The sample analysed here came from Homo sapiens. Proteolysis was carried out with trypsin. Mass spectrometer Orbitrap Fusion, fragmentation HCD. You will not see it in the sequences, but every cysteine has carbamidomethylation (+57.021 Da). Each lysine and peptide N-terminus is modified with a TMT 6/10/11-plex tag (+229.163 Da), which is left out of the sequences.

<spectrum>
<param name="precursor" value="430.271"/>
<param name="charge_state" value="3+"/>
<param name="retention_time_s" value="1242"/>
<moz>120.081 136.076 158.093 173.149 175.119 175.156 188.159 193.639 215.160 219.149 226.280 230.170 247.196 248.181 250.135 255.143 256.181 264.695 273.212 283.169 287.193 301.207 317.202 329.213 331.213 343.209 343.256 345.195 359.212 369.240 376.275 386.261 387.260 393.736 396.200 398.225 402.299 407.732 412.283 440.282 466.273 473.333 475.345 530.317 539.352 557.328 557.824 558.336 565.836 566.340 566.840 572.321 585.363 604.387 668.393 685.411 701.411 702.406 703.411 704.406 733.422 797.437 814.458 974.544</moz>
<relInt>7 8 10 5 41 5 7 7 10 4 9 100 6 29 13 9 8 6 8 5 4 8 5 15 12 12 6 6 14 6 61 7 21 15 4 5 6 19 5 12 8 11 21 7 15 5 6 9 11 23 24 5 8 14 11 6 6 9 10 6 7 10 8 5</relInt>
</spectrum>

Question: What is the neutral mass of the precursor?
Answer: Subtract 1.00728 from the m/z and multiply the result by 3: 1287.791 Da.

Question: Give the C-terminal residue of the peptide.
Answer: Lysine (K).

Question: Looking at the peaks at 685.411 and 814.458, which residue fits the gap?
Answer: gap=129.047; residue=glutamate (E); residue mass=129.043

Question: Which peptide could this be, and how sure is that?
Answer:
* RAVEEVK 0.99

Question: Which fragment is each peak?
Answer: 376.275 y1, 475.345 y2, 604.387 y3, 733.422 y4, 193.639 b1++, 685.411 b4, 343.209 b4++, 814.458 b5, 407.732 b5++, 440.282 b2-NH3, 539.352 b3-NH3, 668.393 b4-NH3, 797.437 b5-NH3, 230.170 intact tag

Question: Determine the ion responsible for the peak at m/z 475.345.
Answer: Peak at m/z 475.345, assigned y2: the last 2 residues (VK), charge 1+.